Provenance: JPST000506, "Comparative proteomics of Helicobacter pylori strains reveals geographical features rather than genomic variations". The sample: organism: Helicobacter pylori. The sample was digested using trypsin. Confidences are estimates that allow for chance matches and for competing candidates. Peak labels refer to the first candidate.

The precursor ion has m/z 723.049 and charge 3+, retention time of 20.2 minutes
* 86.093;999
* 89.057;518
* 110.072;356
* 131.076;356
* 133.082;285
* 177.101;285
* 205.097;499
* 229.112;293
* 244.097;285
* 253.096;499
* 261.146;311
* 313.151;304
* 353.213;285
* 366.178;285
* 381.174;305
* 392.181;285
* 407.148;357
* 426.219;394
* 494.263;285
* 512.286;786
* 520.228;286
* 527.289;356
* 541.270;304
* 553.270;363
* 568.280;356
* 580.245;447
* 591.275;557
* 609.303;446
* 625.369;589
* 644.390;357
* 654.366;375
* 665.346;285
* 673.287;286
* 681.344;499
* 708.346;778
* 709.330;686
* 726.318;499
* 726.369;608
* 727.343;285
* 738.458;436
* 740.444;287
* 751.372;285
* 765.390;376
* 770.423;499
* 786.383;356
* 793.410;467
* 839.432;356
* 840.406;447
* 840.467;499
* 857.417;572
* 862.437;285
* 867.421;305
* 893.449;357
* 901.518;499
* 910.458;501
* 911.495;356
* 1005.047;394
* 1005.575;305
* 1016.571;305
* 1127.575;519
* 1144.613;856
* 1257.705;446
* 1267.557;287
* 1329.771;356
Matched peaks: 512.286 y4; 625.369 y5; 738.458 y6; 901.518 y7; 1144.613 y9; 1257.705 y10; 1005.047 y19^2; 313.151 b3; 541.270 b5; 839.432 b9; 910.458 b10; 1127.575 y9-NH3; 708.346 b8-H2O; 244.097 internal-DGA; 366.178 internal-LHD; 110.072 imm H
Suggested sequence: [Carbamidomethyl]-TPGLDGAGIALENYLLHDKI, 85% or another sequence or form, 15%
Mods: carbamidomethylation on the N-terminus; Formula: C97H155N25O31; Bond coverage: 10 of 19; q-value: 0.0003; From protein: Glucokinase (glk, O25731); Position in protein: 317-336; Species: Helicobacter pylori